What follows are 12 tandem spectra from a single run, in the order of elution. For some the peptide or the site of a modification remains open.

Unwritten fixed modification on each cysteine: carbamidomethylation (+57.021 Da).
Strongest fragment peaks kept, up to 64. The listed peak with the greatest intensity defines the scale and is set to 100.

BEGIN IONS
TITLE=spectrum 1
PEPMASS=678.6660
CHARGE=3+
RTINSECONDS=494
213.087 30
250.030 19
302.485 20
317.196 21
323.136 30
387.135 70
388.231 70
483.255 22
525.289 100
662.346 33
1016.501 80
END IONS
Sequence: EM(+15.99)QIKDGSIPDAAHHAAAR (very likely, 90%)
PTMs: oxidation on M2
Elemental formula: C84H136N28O29S
Fragment matches: y3+ at 317.196 | y4+ at 388.231 | y5+ at 525.289 | y6+ at 662.346 | y10+ at 1016.501 | b2-CH4SO+ at 213.087 | b3-H2O+ at 387.135

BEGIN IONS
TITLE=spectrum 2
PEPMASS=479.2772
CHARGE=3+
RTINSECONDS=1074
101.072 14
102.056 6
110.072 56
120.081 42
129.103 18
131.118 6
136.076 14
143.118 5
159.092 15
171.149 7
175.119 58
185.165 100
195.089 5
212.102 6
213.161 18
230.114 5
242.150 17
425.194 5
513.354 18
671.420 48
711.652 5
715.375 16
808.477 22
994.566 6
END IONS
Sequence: VLQTWHGTPLKR (near certain, 99%)
PTMs: none
Elemental formula: C66H106N20O16
Fragment matches: y1+ at 175.119 | y4+ at 513.354 | y6+ at 671.420 | y7+ at 808.477 | y8+ at 994.566 | b2+ at 213.161 | a2+ at 185.165 | int. HG at 195.089 | int. QT-H2O at 212.102 | int. QT at 230.114 | int. LQ at 242.150 | int. TWH at 425.194 | immonium Q at 101.072 | immonium H at 110.072 | immonium W at 159.092

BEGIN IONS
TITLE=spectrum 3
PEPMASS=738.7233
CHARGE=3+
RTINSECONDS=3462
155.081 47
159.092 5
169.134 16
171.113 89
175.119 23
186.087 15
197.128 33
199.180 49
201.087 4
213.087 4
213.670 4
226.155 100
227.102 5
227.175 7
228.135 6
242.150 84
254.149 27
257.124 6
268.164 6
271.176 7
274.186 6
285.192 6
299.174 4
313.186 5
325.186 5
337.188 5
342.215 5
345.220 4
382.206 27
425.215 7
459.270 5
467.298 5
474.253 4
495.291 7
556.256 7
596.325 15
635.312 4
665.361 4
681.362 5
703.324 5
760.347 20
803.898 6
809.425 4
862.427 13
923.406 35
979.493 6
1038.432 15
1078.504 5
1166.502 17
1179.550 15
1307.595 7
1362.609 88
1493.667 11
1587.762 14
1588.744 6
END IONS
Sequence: LLPGVQLWQTSEHEHNGLR (likely, 65%) / LIPGVQLWQTSEHEHNGLR (long shot, 20%)
The I/L forms fit the peaks equally well.
Fragment matches (first sequence): y1+ at 175.119 | y3+ at 345.220 | y4+ at 459.270 | y5+ at 596.325 | y7+ at 862.427 | y9+ at 1078.504 | y10+ at 1179.550 | y11+ at 1307.595 | y12+ at 1493.667 | y13++ at 803.898 | b2+ at 227.175 | y2-NH3+ at 271.176 | y13-H2O+ at 1588.744 | a2+ at 199.180 | immonium W at 159.092

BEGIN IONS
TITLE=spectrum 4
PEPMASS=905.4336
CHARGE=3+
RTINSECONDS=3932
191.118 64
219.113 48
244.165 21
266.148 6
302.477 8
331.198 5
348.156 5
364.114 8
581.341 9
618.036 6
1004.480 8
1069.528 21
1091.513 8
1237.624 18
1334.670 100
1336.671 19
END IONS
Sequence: AFETGAGGAAASM(+15.99)ELPPAPEFDHISPK (very likely, 90%)
PTMs: oxidation on M13
Elemental formula: C120H180N30O40S
Fragment matches: y2+ at 244.165 | y3+ at 331.198 | y5+ at 581.341 | y9+ at 1069.528 | y11+ at 1237.624 | y12+ at 1334.670 | b2+ at 219.113 | b3+ at 348.156 | a2+ at 191.118 | int. PPA at 266.148

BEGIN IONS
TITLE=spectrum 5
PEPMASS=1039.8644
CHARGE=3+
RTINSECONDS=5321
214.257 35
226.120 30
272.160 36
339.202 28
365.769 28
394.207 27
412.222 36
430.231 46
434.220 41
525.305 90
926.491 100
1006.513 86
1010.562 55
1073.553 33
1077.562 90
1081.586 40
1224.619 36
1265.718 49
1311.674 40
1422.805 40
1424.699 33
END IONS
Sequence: SLASALVGKYPQISFEDTHFHLIEAMGR (toss-up, 60%)
Fragment matches: y4+ at 434.220 | y8+ at 926.491 | y9+ at 1073.553 | y11+ at 1311.674 | b3+ at 272.160 | b5+ at 430.231 | b5-H2O+ at 412.222 | b6-H2O+ at 525.305 | int. PQ at 226.120 | int. PQI at 339.202

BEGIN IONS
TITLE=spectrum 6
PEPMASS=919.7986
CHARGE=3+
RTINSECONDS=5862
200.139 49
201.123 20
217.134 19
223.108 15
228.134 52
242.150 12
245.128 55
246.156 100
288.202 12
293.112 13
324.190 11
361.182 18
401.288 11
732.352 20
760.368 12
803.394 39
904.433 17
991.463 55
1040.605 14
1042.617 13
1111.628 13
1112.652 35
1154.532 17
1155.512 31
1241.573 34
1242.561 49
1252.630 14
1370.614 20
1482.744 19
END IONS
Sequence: EVIDKLIATGALYESYSTAEEIDAR (very likely, 90%)
PTMs: none
Elemental formula: C121H193N29O44
Fragment matches: y2+ at 246.156 | y3+ at 361.182 | y6+ at 732.352 | y7+ at 803.394 | y8+ at 904.433 | y9+ at 991.463 | y10+ at 1154.532 | y11+ at 1241.573 | y12+ at 1370.614 | b10+ at 1040.605 | b11+ at 1111.628 | b3-H2O+ at 324.190 | a2+ at 201.123 | int. GAL at 242.150 | int. YE at 293.112

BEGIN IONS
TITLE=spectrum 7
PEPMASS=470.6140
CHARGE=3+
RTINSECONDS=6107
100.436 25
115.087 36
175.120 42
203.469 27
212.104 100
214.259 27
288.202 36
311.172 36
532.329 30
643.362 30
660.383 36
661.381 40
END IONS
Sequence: AALPNVAIQMLLR (very likely, 90%)
PTMs: none
Elemental formula: C63H112N18O16S
Fragment matches: y1+ at 175.120 | y2+ at 288.202 | y4+ at 532.329 | y5+ at 660.383 | y5-NH3+ at 643.362 | y12-NH3++ at 661.381 | a2+ at 115.087 | int. PN at 212.104 | int. PNV at 311.172

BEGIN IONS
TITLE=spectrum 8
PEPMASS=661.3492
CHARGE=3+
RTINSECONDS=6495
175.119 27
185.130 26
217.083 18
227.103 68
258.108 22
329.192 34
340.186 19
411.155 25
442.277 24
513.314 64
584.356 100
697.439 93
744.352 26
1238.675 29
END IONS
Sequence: EQFPEIPDDTLLAAIGPR (very likely, 90%)
PTMs: none
Elemental formula: C89H140N22O29
Fragment matches: y1+ at 175.119 | y3+ at 329.192 | y4+ at 442.277 | y5+ at 513.314 | y6+ at 584.356 | y7+ at 697.439 | y12+ at 1238.675 | b2+ at 258.108 | b6+ at 744.352 | int. LA at 185.130 | int. DT at 217.083 | int. PE at 227.103 | int. PEI at 340.186

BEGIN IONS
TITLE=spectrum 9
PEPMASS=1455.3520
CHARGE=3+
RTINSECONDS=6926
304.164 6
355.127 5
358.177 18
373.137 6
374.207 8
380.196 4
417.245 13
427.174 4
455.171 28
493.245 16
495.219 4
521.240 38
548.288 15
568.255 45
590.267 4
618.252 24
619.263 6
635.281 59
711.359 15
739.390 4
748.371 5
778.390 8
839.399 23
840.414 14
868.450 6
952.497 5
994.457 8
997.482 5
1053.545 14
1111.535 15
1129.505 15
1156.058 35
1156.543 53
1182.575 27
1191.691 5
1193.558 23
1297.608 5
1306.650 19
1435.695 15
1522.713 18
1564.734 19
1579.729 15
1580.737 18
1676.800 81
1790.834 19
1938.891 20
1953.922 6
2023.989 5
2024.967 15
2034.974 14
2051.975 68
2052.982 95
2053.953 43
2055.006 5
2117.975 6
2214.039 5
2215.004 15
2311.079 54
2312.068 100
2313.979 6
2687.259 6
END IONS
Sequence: DAMHIPISDAQLEENP(+15.99)YLPPYYNPGPQDETIQYMLER (likely, 75%) / DAMHIP(+15.99)ISDAQLEENPYLPPYYNPGPQDETIQYMLER (long shot, 5%) / DAM(+15.99)HIPISDAQLEENPYLPPYYNPGPQDETIQYMLER (long shot, 5%)
These differ only in where the modification sits.
Fragment matches (first sequence): y2+ at 304.164 | y3+ at 417.245 | y4+ at 548.288 | y5+ at 711.359 | y6+ at 839.399 | y7+ at 952.497 | y8+ at 1053.545 | y9+ at 1182.575 | y10+ at 1297.608 | y12+ at 1522.713 | y13+ at 1579.729 | y14+ at 1676.800 | y15+ at 1790.834 | y16+ at 1953.922 | y18+ at 2214.039 | y19+ at 2311.079 | y19++ at 1156.058 | y34++ at 2023.989 | b4+ at 455.171 | b5+ at 568.255 | b7+ at 778.390 | b11++ at 590.267 | b18+ at 2053.953 | a4+ at 427.174 | int. EEN-H2O at 355.127 | int. PPY at 358.177 | int. EEN at 373.137 | int. YLP at 374.207 | int. PGPQ at 380.196 | int. PGPQD at 495.219 | int. PPYY at 521.240 | int. PPYYN at 635.281 | y13+ 13C at 1580.737 | y19+ 13C at 2312.068

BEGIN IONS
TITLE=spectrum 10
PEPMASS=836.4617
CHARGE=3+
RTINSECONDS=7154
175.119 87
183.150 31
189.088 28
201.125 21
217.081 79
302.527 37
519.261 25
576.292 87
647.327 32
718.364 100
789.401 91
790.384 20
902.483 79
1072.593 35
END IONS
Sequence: IGTPTLAIGNPETGLGILAAAGASWR (very likely, 90%)
PTMs: none
Elemental formula: C112H183N31O34
Fragment matches: y1+ at 175.119 | y4+ at 519.261 | y5+ at 576.292 | y6+ at 647.327 | y7+ at 718.364 | y8+ at 789.401 | y9+ at 902.483 | y11+ at 1072.593

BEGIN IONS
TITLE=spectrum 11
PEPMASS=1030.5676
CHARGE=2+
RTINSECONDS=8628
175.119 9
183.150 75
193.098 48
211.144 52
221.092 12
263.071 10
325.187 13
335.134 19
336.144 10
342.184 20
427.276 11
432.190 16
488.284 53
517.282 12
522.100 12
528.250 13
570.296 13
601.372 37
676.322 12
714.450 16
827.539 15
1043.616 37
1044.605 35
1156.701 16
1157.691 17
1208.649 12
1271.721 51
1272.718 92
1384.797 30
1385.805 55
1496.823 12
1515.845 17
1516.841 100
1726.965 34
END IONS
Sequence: GYNPIMIDLSELLLGGGGIK (very likely, 90%)
PTMs: none
Elemental formula: C93H154N22O28S
Fragment matches: y6+ at 488.284 | y7+ at 601.372 | y8+ at 714.450 | y9+ at 827.539 | y11+ at 1043.616 | y12+ at 1156.701 | y13+ at 1271.721 | y14+ at 1384.797 | y15+ at 1515.845 | b2+ at 221.092 | b3+ at 335.134 | b4+ at 432.190 | b6+ at 676.322 | b5-NH3+ at 528.250 | a2+ at 193.098 | int. NPI at 325.187 | int. PIM at 342.184 | int. PIMID at 570.296

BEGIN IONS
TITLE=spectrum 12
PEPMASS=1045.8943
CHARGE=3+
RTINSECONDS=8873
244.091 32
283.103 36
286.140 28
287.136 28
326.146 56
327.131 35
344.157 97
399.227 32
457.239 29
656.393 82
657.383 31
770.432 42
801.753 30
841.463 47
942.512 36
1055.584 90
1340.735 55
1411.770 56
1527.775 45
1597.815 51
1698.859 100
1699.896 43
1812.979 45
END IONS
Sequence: ANTGIQDLLDAVLLTADAGLDLTANPNKAAR (very likely, 90%)
PTMs: none
Elemental formula: C134H227N39O47
Fragment matches: y6+ at 656.393 | y7+ at 770.432 | y8+ at 841.463 | y9+ at 942.512 | y10+ at 1055.584 | y13+ at 1340.735 | y14+ at 1411.770 | y16+ at 1597.815 | y17+ at 1698.859 | b3+ at 287.136 | b4+ at 344.157 | b5+ at 457.239 | b4-H2O+ at 326.146 | b4-NH3+ at 327.131 | int. QD at 244.091 | int. DAV at 286.140 | int. LDAV at 399.227

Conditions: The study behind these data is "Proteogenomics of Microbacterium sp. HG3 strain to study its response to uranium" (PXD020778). Species of origin: Microbacterium sp. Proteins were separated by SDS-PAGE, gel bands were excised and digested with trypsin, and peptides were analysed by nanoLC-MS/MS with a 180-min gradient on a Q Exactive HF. Conditions of this sample: strain: HG3. Proteins were digested with trypsin. What were the spectra measured on? Q Exactive HF.